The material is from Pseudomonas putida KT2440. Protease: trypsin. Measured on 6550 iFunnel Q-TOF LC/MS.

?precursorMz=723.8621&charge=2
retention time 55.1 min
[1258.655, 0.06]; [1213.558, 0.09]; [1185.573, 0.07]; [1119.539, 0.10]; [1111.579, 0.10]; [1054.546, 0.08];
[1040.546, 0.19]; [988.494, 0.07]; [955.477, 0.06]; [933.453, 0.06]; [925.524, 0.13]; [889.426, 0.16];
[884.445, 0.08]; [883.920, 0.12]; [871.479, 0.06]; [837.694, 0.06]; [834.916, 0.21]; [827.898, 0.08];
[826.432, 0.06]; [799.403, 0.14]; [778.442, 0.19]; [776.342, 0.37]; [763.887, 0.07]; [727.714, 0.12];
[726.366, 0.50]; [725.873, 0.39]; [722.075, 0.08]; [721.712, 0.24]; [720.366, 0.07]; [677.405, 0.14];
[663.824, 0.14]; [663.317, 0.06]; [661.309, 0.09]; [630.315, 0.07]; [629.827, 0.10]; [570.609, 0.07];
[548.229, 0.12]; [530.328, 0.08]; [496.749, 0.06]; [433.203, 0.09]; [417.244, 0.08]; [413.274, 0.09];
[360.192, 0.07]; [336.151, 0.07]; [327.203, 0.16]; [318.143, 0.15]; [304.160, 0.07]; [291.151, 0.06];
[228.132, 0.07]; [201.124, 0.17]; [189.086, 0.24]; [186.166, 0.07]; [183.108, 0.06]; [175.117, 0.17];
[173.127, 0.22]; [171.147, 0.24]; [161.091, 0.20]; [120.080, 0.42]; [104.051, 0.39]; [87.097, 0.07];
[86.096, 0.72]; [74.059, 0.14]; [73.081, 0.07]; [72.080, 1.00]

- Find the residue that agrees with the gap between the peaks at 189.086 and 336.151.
  Taking the difference yields 147.065, in agreement with phenylalanine (F), residue mass 147.068.

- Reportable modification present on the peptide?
  Modifications to report: none.

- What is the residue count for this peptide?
  12 residues in total.

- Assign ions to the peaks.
  y1 +R at 175.117; y2 +E at 304.160; y3 +L at 417.244; y4 +L at 530.328; y5 +F at 677.405; y6 +T at 778.442; y7 +F at 925.524; y8 +D at 1040.546; y9 +A at 1111.579; y10 +F at 1258.655; y10^2 at 629.827; b2 +TS at 189.086; b3 +F at 336.151; b3-H2O at 318.143; a1 at 74.059; a2 at 161.091; immonium L/I at 86.096; immonium F at 120.080

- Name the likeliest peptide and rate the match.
  TSFADFTFLLER (confidence 99%)

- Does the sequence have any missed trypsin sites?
  Missed cleavages: none.

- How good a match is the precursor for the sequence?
  Using the theoretical m/z of 723.8668, one obtains an error of -6.5 ppm.

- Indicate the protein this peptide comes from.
  Cytochrome C (PP_1659, Q88MB5), residues 427 to 438.